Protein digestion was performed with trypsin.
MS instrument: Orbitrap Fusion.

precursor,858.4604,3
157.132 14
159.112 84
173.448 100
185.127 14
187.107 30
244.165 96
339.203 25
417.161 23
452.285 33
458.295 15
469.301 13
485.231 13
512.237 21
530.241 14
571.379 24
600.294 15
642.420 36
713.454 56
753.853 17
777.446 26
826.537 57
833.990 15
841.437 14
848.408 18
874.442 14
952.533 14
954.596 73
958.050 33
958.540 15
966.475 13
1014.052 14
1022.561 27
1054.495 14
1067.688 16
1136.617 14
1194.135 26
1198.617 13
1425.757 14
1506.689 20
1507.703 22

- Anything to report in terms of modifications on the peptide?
  Negative.

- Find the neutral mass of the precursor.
  2572.359 Da = 3 × (m/z − 1.00728).

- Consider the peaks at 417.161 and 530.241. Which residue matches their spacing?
  The interval measures 113.080 and matches leucine or isoleucine (L/I), residue mass 113.084.

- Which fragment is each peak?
  244.165 (y2), 159.112 (a2), 954.596 (y9), 826.537 (y8), 713.454 (y7), 642.420 (y6), 958.050 (y17^2), 187.107 (b2), 1022.561 (y18^2), 1194.135 (y21^2), 777.446 (y14^2), 571.379 (y5), 417.161 (b4), 1507.703 (b13 iso1), 512.237 (b5-18), 1506.689 (b13), 753.853 (b13^2), 1067.688 (y10), 833.990 (y15^2), 458.295 (y4), 157.132 (int(IA-28)), 185.127 (int(IA)), 1136.617 (y20^2), 1014.052 (y18-17^2), 530.241 (b5), 485.231 (int(NEIQ)), 966.475 (b17^2)

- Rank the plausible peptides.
  SVDDLETFIKDNEIQIAALTIPK [99%]

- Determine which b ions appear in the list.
  b2, b4, b5, b13 and b17.

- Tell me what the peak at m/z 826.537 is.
  Ion: y8. m/z: 826.537. Corresponds to the last 8 residues (IAALTIPK), charge 1+.

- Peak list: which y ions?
  y2, y4, y5, y6, y7, y8, y9, y10, y14, y15, y17, y18, y20 and y21.

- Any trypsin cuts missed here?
  1, after K10.